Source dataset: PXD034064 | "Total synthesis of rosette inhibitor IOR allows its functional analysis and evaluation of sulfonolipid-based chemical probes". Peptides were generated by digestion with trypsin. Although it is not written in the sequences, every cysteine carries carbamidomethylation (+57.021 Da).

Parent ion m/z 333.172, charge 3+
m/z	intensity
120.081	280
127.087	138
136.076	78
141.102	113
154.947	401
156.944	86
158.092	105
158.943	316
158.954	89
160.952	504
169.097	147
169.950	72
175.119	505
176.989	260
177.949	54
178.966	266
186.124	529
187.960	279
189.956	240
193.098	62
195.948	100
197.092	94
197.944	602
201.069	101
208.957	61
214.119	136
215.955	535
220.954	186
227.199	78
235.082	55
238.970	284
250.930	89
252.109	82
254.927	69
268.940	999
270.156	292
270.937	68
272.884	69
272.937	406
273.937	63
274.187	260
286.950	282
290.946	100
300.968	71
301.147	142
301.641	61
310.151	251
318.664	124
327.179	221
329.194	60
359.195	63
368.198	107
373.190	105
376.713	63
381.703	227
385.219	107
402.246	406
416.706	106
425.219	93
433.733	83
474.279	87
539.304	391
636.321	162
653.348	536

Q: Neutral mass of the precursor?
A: Take the m/z, subtract 1.00728, multiply what remains by 3, and you get 996.494 Da.

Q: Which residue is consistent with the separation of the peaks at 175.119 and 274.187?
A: The residue matching the gap of 99.068 is valine (V), residue mass 99.068.

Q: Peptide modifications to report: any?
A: No reportable modification.

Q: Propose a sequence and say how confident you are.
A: MNVNHQVR [firm]

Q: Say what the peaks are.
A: 175.119 y1, 274.187 y2, 402.246 y3, 539.304 y4, 270.156 y4++, 653.348 y5, 327.179 y5++, 376.713 y6++, 433.733 y7++, 158.092 y1-NH3, 385.219 y3-NH3, 636.321 y5-NH3, 318.664 y5-NH3++, 368.198 y6-NH3++, 425.219 y7-NH3++

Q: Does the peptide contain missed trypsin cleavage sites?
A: Zero.

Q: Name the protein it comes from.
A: SusC/RagA family TonB-linked outer membrane protein (GCM10007049_36030, A0A918QAR9, Echinicola pacifica), residues 381 to 388.

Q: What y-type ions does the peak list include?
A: y1, y2, y3, y4, y5, y6 and y7.

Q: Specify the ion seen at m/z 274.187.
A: Ion y2 is the peak at m/z 274.187: the last 2 residues (VR), charge 1+.